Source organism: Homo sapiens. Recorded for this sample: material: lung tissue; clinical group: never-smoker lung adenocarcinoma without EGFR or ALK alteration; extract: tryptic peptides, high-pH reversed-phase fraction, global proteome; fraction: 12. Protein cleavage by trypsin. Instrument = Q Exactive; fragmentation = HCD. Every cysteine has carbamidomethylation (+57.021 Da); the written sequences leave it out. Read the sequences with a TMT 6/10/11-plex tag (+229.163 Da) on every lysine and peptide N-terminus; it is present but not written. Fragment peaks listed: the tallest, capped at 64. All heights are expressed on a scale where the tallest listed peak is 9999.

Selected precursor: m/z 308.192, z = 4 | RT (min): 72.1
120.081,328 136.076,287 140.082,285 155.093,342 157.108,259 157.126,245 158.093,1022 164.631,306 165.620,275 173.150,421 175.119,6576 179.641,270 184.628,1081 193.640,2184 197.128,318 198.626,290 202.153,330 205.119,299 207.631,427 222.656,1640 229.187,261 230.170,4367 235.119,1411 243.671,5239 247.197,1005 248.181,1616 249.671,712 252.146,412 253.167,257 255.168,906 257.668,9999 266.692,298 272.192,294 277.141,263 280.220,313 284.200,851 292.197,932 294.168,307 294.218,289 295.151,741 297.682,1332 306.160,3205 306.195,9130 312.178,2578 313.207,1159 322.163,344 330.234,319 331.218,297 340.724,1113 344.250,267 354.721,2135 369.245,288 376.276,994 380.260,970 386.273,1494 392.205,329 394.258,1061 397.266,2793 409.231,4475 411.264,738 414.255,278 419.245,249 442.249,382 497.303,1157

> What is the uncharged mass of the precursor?
The expression (m/z − 1.00728) × 4 evaluates to 1228.739 Da.

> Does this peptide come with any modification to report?
No, none.

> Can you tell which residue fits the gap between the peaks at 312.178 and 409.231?
The match is proline (P): gap 97.053, residue mass 97.053.

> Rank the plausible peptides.
* RQPPLPHR	near certain, 99%

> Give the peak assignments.
157.108 -> y1-H2O, 158.093 -> y1-NH3, 175.119 -> y1, 193.640 -> b1++, 205.119 -> y3++, 230.170 -> tag ion, 235.119 -> internal PH, 257.668 -> b2++, 294.168 -> y2-H2O, 295.151 -> y2-NH3, 297.682 -> b3-NH3++, 306.195 -> b3++, 312.178 -> y2, 354.721 -> b4++, 386.273 -> b1, 392.205 -> y3-NH3, 409.231 -> y3, 411.264 -> b5++, 497.303 -> b2-NH3